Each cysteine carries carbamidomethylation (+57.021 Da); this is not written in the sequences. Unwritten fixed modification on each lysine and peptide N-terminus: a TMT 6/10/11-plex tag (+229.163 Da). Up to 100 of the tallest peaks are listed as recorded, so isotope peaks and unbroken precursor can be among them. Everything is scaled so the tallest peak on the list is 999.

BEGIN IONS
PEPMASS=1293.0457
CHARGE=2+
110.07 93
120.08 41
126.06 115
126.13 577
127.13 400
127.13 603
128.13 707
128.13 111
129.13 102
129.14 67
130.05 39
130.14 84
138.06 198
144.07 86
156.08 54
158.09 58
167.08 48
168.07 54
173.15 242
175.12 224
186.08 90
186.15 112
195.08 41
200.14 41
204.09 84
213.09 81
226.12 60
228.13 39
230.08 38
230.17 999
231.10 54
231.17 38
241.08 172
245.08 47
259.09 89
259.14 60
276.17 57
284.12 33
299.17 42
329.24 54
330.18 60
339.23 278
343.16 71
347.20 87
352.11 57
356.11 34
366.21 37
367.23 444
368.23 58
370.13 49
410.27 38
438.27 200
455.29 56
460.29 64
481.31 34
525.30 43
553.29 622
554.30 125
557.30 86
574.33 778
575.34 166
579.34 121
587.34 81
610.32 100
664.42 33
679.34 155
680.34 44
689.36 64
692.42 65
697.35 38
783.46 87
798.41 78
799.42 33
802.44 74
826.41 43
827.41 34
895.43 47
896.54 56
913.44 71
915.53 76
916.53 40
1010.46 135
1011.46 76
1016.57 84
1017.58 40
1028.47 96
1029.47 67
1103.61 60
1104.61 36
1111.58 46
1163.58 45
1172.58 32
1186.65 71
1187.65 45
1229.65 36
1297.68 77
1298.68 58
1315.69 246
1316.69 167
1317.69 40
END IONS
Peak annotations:
- y1 +R, 175.12
- y2 +T, 276.17
- y3 +A, 347.20
- y4 +L, 460.29
- y5 +N, 574.33
- y6 +D, 689.36
- y7 +L, 802.44
- y8 +I, 915.53
- y9 +T, 1016.57
- b1 +H, 367.23
- b2 +A, 438.27
- b3 +D, 553.29
- b4 +G, 610.32
- b5 +S, 697.35
- y1-17, 158.09
- y2-17, 259.14
- y3-17, 330.18
- y5-17, 557.30
- b5-18, 679.34
- b6-18, 826.41
- b7-98, 913.44
- b8-98, 1028.47
- a1, 339.23
- a2, 410.27
- a3, 525.30
- internal-NL-28, 200.14
- internal-NL, 228.13
- internal-DN, 230.08
- internal-DE, 245.08
- internal-NLA, 299.17
- internal-LDN, 343.16
- H immonium, 110.07
- F immonium, 120.08
- tag ion, 230.17
- tag reporter, 126.13
- tag reporter, 127.13
- tag reporter, 127.13
- tag reporter, 128.13
- tag reporter, 128.13
- tag reporter, 129.13
- tag reporter, 129.14
- tag reporter, 130.14
- tag ion isotope, 231.17
- b1 isotope, 368.23
- b3 isotope, 554.30
- y5 isotope, 575.34
- b5-18 isotope, 680.34
- b6-18 isotope, 827.41
- y8 isotope, 916.53
- y9 isotope, 1017.58
- b8-98 isotope, 1029.47
Assignment: HADGSFS(ph)DEM(ox)S(ph)TILDNLATR
Assignment confidence: moderate
Also possible: HADGS(ph)FSDEM(ox)S(ph)TILDNLATR (very low)
Neutral mass: 2584.077 Da

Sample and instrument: Origin (species): Mus musculus. Recorded for this sample: strain: C57BL/6J; material: pancreatic islets.